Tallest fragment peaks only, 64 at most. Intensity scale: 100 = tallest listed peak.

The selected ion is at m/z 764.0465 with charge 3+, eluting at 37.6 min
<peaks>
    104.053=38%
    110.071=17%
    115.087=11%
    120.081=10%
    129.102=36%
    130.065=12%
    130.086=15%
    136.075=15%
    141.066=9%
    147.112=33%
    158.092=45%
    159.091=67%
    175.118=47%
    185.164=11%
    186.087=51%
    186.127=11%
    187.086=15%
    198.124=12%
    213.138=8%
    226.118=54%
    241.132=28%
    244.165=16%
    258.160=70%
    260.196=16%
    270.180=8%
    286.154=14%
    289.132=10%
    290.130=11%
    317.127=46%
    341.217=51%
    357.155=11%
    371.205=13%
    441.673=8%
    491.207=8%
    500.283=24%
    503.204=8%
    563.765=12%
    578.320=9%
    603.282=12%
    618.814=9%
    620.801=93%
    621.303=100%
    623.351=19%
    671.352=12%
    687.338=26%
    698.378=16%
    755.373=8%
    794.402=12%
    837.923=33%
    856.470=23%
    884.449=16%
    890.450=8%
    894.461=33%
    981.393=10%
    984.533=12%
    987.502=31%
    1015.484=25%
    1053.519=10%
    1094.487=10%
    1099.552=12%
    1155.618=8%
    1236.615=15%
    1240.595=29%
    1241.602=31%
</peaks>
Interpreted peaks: 175.118 (y1); 500.283 (y4); 856.470 (y7); 984.533 (y8); 1099.552 (y9); 1236.615 (y10); 618.814 (y10^2); 687.338 (y11^2); 794.402 (y13^2); 837.923 (y14^2); 894.461 (y15^2); 987.502 (y16^2); 186.087 (b2); 317.127 (b3); 503.204 (b4); 371.205 (y6-H2O^2); 158.092 (a2); 289.132 (a3); 357.155 (QPM internal); 104.053 (M immonium); 110.071 (H immonium); 159.091 (W immonium)
Best hit: NAMWLSTIHHDQPMKPLDR
Chance of being right: 99%
Modifications: none
Theoretical neutral mass: 2289.1147 Da
Precursor mass error: +1.3 ppm
Explained intensity: 39%
Cleavages seen: 12 of 18
Precursor neutral mass: 2289.118 Da
Order not shown by the fragments: N1-A2, T7-I8, P13-K15, P16-D18
Probable second peptide in the scan: WVPQMADHSDVLK (2+), giving 147.112 (y1); 260.196 (y2); 286.154 (b2); 698.378 (y6); 884.449 (y8); 1015.484 (y9); 1240.595 (y11)

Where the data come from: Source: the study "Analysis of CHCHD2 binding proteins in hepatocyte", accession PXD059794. The biological material was derived from Mus musculus. Experimental condition: material: primary hepatocytes; genotype: overexpression of human CHCHD2 (adenovirus); extract: co-immunoprecipitation eluate. Protease: trypsin. These spectra were measured on Q Exactive HF.